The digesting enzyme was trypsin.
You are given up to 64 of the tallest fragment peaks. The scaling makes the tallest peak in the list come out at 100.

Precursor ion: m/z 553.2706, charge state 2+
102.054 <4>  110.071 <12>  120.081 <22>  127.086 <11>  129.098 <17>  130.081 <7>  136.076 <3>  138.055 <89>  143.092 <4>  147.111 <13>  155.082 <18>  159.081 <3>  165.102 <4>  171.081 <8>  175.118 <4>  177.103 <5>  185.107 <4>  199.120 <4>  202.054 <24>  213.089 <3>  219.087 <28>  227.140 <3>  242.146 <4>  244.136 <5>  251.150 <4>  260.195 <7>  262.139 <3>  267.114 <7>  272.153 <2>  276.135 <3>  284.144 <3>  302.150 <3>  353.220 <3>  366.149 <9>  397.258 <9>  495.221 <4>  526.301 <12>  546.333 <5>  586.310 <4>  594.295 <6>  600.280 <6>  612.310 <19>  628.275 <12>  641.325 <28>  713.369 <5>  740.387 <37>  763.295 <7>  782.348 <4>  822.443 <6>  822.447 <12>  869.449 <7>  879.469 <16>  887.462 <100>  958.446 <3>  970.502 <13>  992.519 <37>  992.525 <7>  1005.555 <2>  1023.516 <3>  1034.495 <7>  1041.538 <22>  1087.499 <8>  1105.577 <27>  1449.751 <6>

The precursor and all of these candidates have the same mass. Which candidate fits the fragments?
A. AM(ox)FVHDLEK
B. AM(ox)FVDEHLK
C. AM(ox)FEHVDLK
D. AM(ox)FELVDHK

Final answer: B, AM(ox)FVDEHLK.

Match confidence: almost certain, 99%
Marked peaks: imm E = 102.054 | imm H = 110.071 | imm F = 120.081 | y1 = 147.111 | b2-CH4SO = 155.082 | y2 = 260.195 | b3-CH4SO = 302.150 | b3 = 366.149 | y3 = 397.258 | int DEHL = 495.221 | y4 = 526.301 | y5 = 641.325 | y6 = 740.387 | b7-CH4SO = 782.348 | y7-H2O = 869.449 | y7 = 887.462 | y8-CH4SO = 970.502 | y8 = 1034.495